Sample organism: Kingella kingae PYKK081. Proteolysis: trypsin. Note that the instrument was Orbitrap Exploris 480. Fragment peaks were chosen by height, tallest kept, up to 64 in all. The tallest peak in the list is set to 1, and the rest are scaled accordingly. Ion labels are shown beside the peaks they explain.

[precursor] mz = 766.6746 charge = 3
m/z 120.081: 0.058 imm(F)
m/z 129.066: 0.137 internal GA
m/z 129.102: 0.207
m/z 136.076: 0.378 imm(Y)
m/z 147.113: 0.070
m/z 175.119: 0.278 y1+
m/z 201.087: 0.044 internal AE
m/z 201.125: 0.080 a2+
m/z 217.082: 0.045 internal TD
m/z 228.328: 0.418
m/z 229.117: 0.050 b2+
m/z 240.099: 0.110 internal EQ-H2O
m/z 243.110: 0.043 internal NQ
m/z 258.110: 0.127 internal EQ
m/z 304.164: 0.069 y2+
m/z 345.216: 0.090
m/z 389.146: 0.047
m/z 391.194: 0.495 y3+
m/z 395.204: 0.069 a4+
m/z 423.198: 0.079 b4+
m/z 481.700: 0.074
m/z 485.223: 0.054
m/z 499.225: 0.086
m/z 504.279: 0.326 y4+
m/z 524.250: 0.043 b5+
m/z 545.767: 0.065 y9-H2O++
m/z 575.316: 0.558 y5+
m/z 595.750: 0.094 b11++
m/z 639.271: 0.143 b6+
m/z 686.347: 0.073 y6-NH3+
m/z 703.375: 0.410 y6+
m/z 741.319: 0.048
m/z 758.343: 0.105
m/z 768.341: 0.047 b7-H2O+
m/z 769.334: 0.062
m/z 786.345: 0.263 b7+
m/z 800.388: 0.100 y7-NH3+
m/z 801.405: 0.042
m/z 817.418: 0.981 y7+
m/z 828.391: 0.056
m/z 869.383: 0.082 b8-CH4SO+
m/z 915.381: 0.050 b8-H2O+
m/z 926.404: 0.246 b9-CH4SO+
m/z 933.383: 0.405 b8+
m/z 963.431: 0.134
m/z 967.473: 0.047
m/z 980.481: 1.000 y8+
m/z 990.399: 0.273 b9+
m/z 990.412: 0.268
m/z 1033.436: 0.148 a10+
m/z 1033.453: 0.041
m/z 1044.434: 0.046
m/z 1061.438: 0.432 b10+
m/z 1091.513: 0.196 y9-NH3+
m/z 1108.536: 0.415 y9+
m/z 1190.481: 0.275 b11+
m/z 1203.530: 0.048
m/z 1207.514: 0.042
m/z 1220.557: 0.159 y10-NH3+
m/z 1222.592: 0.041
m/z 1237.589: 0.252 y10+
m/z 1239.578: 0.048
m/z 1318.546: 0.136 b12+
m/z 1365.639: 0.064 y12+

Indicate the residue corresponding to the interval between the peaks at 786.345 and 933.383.
The difference is 147.038, which corresponds to methionine (M) with oxidation, residue mass 147.035.

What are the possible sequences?
VEGHTDFM(+15.99)GAEQYNQALSER, 99%

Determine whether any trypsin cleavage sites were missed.
There are none.